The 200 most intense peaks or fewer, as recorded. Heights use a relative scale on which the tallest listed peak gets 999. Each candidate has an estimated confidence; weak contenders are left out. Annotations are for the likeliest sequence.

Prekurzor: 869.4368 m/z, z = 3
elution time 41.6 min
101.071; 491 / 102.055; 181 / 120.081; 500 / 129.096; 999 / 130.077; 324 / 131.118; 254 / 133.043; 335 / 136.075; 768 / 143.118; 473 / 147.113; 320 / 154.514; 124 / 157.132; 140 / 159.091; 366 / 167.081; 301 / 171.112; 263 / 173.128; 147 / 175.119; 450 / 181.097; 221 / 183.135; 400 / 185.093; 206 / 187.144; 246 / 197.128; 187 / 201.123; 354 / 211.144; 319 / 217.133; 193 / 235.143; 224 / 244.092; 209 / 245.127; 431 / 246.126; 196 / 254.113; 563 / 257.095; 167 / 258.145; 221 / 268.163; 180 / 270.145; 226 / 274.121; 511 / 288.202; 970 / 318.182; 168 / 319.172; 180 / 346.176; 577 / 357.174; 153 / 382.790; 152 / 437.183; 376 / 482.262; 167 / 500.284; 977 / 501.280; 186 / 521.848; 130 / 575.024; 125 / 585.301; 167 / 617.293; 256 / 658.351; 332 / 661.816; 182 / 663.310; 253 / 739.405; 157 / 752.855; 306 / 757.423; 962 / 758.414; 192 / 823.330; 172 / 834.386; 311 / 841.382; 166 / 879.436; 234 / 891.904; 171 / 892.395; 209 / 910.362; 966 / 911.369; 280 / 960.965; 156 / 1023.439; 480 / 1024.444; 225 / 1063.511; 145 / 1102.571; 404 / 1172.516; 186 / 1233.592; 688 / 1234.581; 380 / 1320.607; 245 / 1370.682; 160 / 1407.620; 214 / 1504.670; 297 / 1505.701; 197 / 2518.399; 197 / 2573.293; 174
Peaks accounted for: 175.119 (y1); 319.172 (y3); 663.310 (y6); 823.330 (y7); 910.362 (y8); 1023.439 (y9); 1233.592 (y11); 617.293 (y11++); 1320.607 (y12); 752.855 (y14++); 500.284 (b5); 658.351 (b7); 757.423 (b8); 501.280 (b10++); 1102.571 (b11); 245.127 (y2-NH3); 482.262 (b5-H2O); 739.405 (b8-H2O); 258.145 (int. VSA); 268.163 (int. AVP); 346.176 (int. PFT); 101.071 (imm. Q); 102.055 (imm. E); 120.081 (imm. F); 133.043 (imm. C(cam)); 911.369 (y8 M+1); 1024.444 (y9 M+1)
Assignment: (+57.02)-KGVSASAVPFTPSSPLLSC(+57.02)SQEGSR
Conf.: 60%
Other contenders: K(+57.02)GVSASAVPFTPSSPLLSC(+57.02)SQEGSR [5%]; other [35%]
Precursor neutral mass: 2605.289 Da

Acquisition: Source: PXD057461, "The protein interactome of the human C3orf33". Sample organism: Homo sapiens. The study maps the protein interaction partners of the poorly characterised human protein C3orf33. U2OS cells stably expressing C3orf33 with an N-terminal or C-terminal 3xFlag tag were used for anti-Flag affinity purification followed by mass spectrometry. Sample conditions: strain: U2OS; material: cells; genotype: stable expression of 3xFlag-tagged C3orf33; treatment: anti-Flag affinity purification; medium: DMEM high glucose with 10% FBS; extract: anti-Flag bead eluate (3xFlag peptide competition). Proteins were subjected to digestion with trypsin. Acquisition was done on Q Exactive.